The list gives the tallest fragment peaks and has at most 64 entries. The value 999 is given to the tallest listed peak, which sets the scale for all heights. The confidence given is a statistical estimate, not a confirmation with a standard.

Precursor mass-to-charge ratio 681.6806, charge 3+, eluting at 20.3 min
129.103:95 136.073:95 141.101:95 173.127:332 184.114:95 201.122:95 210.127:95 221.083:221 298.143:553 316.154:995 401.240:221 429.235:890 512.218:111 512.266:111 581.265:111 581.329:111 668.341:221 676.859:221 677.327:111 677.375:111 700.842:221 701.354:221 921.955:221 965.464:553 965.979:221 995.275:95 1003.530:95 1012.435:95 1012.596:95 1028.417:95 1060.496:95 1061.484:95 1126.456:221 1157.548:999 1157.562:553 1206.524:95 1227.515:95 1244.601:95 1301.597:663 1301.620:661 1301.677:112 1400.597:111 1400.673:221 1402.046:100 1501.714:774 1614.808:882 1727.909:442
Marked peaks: y8 (1060.496) | y9 +P (1157.548) | y10 +S (1244.601) | y11 +G (1301.597) | y12 +V (1400.673) | y12++ (700.842) | y13 +T (1501.714) | y14 +I (1614.808) | y15 +I (1727.909) | y16++ +D (921.955) | y17++ +S (965.464) | b2 +LS (201.122) | b3 +D (316.154) | b4 +I (429.235) | y1-H2O (129.103) | b3-H2O (298.143) | a2 (173.127) | a4 (401.240) | immonium Y (136.073)
Assignment: LSDIITVGSPEYTYNDKK
Chance of being right: 0.99
Modifications: none; Monoisotopic mass: 2042.0208 Da; Precursor mass error: -0.4 ppm; Matched intensity: 65%; Backbone bonds with an ion: 10 of 17; Measured neutral mass: 2042.020 Da; Order taken from the database: E11-K18

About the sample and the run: Sample conditions: organism: Schwanniomyces etchellsii; strain: CECT 11406; material: yeast cells. The protein sample was treated with trypsin for digestion. The measurements were made on TripleTOF 6600+.